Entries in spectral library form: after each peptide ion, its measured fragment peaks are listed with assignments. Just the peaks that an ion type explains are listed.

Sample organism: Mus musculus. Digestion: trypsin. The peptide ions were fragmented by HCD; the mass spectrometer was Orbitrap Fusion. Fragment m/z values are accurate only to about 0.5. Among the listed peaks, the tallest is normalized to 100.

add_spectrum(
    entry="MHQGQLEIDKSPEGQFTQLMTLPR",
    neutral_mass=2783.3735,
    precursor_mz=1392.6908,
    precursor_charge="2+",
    mz=[175.07, 251.08, 269.17, 272.17, 380.16, 397.22, 486.31, 582.28, 617.38, 695.32, 824.39, 858.44, 937.52, 1052.49, 1053.54, 1180.56, 1194.62, 1234.86, 1258.90, 1327.33, 1384.10, 1517.82],
    ab=[27, 14, 27, 85, 35, 18, 23, 19, 23, 28, 30, 20, 51, 39, 26, 40, 36, 53, 83, 45, 100, 35],
    ion=["y1", "b2-H2O", "b2", "y2", "b3-NH3", "b3", "y4", "b5", "y5", "b6", "b7", "y7", "b8", "b9", "b9 isotope", "b10", "y21^2", "y10", "y22^2", "y23^2", "prec-H2O^2", "y13"]
)
Assignment confidence: 0.99

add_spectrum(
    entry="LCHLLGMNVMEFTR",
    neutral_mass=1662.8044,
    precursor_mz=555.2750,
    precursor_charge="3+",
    mz=[120.22, 175.12, 199.16, 259.18, 276.25, 342.21, 354.12, 423.22, 467.20, 491.40, 552.34, 580.39, 637.39, 638.35, 683.36, 684.38, 768.41, 769.33, 782.40, 854.49, 882.44, 883.44, 896.49, 964.50, 981.55, 982.52, 1010.53, 1112.51],
    ab=[11, 20, 16, 8, 10, 10, 17, 33, 16, 11, 74, 12, 20, 8, 100, 31, 23, 14, 15, 7, 48, 27, 10, 4, 14, 7, 2, 1],
    ion=["imm. F", "y1", "b2-H2O", "y2-NH3", "y2", "y5^2", "b3", "y3", "b4", "b9^2", "y4", "b5", "b6", "b6 isotope", "y5", "y5 isotope", "b7", "b7 isotope", "y6", "a8", "b8", "b8 isotope", "y7", "b9-NH3", "b9", "b9 isotope", "y8-NH3", "b10"]
)
Assignment confidence: 0.99